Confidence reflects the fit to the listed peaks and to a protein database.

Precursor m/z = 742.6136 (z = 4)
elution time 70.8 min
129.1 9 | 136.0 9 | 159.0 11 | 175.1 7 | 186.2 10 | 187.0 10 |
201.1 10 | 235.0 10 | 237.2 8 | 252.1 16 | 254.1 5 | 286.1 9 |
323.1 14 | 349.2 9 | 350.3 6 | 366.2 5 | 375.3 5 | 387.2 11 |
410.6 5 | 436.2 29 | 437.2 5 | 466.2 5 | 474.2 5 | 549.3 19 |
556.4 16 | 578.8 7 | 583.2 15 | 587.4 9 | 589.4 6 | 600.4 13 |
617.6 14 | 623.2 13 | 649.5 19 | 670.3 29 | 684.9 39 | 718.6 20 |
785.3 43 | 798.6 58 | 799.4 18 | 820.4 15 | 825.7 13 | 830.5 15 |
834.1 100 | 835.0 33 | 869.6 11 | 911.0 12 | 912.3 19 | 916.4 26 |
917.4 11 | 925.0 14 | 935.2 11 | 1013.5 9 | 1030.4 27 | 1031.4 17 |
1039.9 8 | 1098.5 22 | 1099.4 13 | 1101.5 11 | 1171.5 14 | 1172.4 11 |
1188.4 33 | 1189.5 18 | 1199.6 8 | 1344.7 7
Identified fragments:
ion	m/z
y1	175.1
y3	349.2
y5	583.2
y6	670.3
y7	785.3
y8	916.4
y9	1030.4
y10	1101.5
y11	1188.4
b2	252.1
b3	323.1
b5	549.3
b7(2+)	375.3
b8	820.4
b8(2+)	410.6
b13(2+)	649.5
b14(2+)	684.9
b16(2+)	798.6
b17(2+)	834.1
b17(3+)	556.4
b19(3+)	623.2
y11-NH3	1171.5
b2-NH3	235.0
b19-H2O(2+)	925.0
b27-H2O(2+)	1344.7
y4 or b4	436.2
y8 13C	917.4
y9 13C	1031.4
y11-NH3 13C	1172.4
y11 13C	1189.5
Peptide: NHALLEAAGPSHVAINAISANMDSFSSSR
Match probability: 99%
PTMs: none
Molecular formula: C125H199N39O43S
Precursor mass error: -1.7 ppm
Bond coverage: 18 of 28
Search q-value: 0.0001
Measured neutral mass: 2966.425 Da

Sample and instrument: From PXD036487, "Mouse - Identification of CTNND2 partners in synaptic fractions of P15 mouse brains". This one is from Mus musculus. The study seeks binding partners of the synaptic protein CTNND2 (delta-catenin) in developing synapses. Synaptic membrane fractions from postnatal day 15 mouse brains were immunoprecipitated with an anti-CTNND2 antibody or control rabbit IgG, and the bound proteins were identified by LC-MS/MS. Conditions of this sample: strain: Swiss; material: brain synaptic membrane fraction; time: postnatal day 15. Proteolysis was carried out with trypsin. Fragment spectra were generated by HCD and measured on Orbitrap Fusion. The fragment scans are low resolution (about ±0.5 m/z).